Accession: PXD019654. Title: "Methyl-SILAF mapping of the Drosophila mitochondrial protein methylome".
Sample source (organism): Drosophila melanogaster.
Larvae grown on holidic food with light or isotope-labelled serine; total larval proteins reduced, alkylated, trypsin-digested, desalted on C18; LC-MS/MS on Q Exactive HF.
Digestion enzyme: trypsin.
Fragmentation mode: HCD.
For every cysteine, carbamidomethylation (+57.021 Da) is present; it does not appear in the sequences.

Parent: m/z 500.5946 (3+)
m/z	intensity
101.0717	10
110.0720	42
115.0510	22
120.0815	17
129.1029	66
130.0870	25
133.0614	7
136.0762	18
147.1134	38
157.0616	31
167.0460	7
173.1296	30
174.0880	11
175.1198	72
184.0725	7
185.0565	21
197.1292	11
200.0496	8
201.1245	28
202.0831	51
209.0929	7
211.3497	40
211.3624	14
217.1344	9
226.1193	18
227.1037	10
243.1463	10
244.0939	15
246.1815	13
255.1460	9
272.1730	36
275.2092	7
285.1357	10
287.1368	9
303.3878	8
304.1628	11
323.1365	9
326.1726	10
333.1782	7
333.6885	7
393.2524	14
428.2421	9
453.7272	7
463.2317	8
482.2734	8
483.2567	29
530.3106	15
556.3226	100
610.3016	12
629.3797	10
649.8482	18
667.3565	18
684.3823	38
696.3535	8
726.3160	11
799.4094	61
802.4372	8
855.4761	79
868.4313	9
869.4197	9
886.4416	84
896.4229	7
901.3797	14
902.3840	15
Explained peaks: 110.0720 immonium H, 120.0815 immonium F, 129.1029 y1-H2O, 130.0870 y1-NH3, 147.1134 y1, 174.0880 a2, 184.0725 b2-H2O, 185.0565 b2-NH3, 197.1292 y3(2+), 202.0831 b2, 246.1815 y2, 326.1726 internal PEV, 393.2524 y3, 428.2421 y7(2+), 463.2317 internal PEVH, 530.3106 y4, 610.3016 internal PEVHF, 629.3797 y5, 649.8482 y11(2+), 855.4761 y7
Putative IDs:
1. SNSNNKPEVHFVK (0.99)
PTMs: none | Theoretical neutral mass: 1498.7528 Da | Matched intensity: 35% | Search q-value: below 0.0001 | Protein: RE59605p (TwdlN, Q8IGM9) | Location: 228-240 | Organism: Drosophila melanogaster | Stretches of unproven order: S1-N2, S3-K6, P7-E8